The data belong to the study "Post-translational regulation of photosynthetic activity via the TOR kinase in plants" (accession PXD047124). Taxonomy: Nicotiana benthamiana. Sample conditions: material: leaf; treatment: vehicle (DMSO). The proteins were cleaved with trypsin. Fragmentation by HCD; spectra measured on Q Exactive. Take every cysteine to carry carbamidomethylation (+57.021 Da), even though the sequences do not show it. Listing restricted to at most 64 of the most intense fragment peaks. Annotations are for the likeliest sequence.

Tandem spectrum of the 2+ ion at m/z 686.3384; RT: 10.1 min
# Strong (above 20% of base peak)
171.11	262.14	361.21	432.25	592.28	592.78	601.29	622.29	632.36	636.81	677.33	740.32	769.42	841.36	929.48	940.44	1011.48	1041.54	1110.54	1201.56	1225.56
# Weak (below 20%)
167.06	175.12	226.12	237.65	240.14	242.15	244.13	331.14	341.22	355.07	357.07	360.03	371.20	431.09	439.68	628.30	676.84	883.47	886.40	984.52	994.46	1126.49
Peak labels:
y2 262.14
y3 361.21
y4 432.25
y6 632.36
y7 769.42
y8 883.47
y9 984.52
y10 1041.54
y11 1201.56
y11²⁺ 601.29
y12²⁺ 636.81
b2 171.11
b3 331.14
b7 740.32
b8 841.36
b9 940.44
b10 1011.48
b11 1110.54
b12 1225.56
y2-H2O 244.13
y11-H2O²⁺ 592.28
y11-NH3²⁺ 592.78
y12-NH3²⁺ 628.30
parent-H2O²⁺ 677.33
Match: VACGTNHTVAVDK
Estimated probability: 99%
Modifications: only the fixed ones
Formula: C56H94N18O20S
Calculated monoisotopic mass: 1370.6612 Da
Precursor error: +0.7 ppm